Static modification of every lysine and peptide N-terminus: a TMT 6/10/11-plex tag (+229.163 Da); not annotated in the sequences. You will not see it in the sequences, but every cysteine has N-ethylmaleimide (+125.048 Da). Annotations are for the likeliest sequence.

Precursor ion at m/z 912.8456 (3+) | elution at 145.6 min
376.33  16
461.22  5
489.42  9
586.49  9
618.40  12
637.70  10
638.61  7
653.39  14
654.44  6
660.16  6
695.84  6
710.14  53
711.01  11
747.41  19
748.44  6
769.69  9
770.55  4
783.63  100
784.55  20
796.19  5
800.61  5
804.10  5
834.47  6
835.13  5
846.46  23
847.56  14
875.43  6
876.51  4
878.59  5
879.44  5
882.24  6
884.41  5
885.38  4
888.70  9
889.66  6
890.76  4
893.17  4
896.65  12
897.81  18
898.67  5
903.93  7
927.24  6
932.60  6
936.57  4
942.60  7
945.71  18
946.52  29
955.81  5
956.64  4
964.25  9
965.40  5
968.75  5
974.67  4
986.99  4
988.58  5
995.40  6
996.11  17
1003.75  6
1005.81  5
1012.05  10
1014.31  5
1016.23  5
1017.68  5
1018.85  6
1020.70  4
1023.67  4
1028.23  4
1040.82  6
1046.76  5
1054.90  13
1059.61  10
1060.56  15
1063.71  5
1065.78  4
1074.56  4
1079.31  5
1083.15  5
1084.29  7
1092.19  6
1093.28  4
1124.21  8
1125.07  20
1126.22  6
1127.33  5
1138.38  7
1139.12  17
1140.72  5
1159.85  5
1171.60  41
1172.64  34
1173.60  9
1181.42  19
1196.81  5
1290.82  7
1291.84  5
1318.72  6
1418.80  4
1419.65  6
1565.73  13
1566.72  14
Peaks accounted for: y1 = 376.33, y2 = 489.42, y3 = 618.40, y4 = 747.41, y5 = 846.46, y7 = 1074.56, y8 = 1171.60, y8²⁺ = 586.49, y9 = 1318.72, y15²⁺ = 1196.81, b6²⁺ = 653.39, b7 = 1418.80, b7²⁺ = 710.14, b8 = 1565.73, b8²⁺ = 783.63, b10²⁺ = 896.65, b13²⁺ = 1060.56, b14²⁺ = 1125.07, b15²⁺ = 1181.42, y6 or b11²⁺ = 945.71, y4 isotope = 748.44, y5 isotope = 847.56, y8 isotope = 1172.64, b8 isotope = 1566.72
Sequence: DKVFCELFPEVVEEIK (confident, 99%)
Mods: only the fixed ones
Bond coverage: 11 of 15
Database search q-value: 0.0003
Source protein: Ubiquitin-conjugating enzyme E2 J2 (Ube2j2, Q6P073)
Position in protein: 153-168
Taxon: Mus musculus
Residues the ladder does not order: K2-E6

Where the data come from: The sample was taken from Mus musculus. Proteins were digested with trypsin. Mass spectrometer: LTQ Orbitrap Velos. Fragmentation method: CID. MS2 resolution: low (0.5 m/z tolerance).